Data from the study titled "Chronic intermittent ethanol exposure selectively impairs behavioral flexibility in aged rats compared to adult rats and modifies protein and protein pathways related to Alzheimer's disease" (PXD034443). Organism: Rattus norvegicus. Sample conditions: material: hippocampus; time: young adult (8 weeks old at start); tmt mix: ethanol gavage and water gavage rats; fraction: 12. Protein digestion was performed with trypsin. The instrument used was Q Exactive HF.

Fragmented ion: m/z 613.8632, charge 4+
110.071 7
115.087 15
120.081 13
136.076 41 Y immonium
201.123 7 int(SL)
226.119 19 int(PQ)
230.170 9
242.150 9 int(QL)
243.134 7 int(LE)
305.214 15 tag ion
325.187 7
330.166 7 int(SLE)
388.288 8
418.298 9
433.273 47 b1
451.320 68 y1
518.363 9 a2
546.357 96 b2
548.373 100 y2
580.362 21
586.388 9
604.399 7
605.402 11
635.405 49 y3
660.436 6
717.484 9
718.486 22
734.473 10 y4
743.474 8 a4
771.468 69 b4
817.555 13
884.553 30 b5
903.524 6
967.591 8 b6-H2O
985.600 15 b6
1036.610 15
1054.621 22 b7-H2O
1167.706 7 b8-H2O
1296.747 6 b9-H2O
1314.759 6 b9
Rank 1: [TMTpro]-QLPQLTSLELQYVSPK[TMTpro]
Certainty: confident
Mods: a TMTpro tag on the N-terminus and a TMTpro tag on K16; Chemical formula: C100[13C]14H188N22[15N]4O32; Monoisotopic mass: 2451.4234 Da; Intensity explained: 78%; Species: Rattus norvegicus; Neutral mass: 2451.424 Da